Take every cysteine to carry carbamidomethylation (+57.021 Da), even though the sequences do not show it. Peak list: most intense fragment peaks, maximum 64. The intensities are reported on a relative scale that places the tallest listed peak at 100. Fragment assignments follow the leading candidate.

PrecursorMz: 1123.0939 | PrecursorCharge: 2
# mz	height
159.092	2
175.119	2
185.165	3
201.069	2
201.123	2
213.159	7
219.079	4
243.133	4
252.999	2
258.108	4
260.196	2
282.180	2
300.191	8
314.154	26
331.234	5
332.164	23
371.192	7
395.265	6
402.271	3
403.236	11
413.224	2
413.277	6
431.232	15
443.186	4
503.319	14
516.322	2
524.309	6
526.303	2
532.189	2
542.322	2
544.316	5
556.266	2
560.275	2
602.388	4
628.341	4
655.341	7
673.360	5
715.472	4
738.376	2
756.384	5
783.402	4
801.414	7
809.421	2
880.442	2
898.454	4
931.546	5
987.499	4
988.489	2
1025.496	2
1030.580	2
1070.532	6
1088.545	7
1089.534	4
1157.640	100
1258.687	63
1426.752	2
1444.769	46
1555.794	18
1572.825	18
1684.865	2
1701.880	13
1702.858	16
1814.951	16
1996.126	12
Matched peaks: 260.196: y(2)+, 331.234: y(3)+, 402.271: y(4)+, 503.319: y(5)+, 602.388: y(6)+, 715.472: y(7)+, 931.546: y(9)+, 1157.640: y(11)+, 1258.687: y(12)+, 1444.769: y(13)+, 1572.825: y(14)+, 1701.880: y(15)+, 1814.951: y(16)+, 219.079: b(2)+, 332.164: b(3)+, 431.232: b(4)+, 544.316: b(5)+, 673.360: b(6)+, 801.414: b(7)+, 987.499: b(8)+, 1088.545: b(9)+, 1426.752: y(13)-H2O+, 1555.794: y(14)-NH3+, 201.069: b(2)-H2O+, 314.154: b(3)-H2O+, 413.224: b(4)-H2O+, 526.303: b(5)-H2O+, 783.402: b(7)-H2O+, 1070.532: b(9)-H2O+, 403.236: a(4)+, 516.322: a(5)+, 185.165: internal LV-CO, 201.123: internal SL, 213.159: internal LV, 243.133: internal LE, 258.108: internal EQ, 282.180: internal SLV-H2O, 300.191: internal SLV, 371.192: internal LEQ, 413.277: internal SLVL, 556.266: internal PESEL, 159.092: imm. W
Match: MSLVLEQWTPESELVTAALK, secure, 99%
Modifications: none
Formula: C101H165N23O32S
Calculated monoisotopic mass: 2244.1712 Da
Source protein: long-chain-fatty-acid--CoA ligase (NEMVEDRAFT_v1g195566, A7T2D4)
Position in protein: 670-689
Residues whose order the peaks leave open: M1-S2, P10-E11, S12-E13, L19-K20

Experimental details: The biological material was derived from Nematostella vectensis. The digestion used trypsin. Spectrometer: Q Exactive. Fragment peaks have been charge-reduced to 1+ wherever their charge could be determined.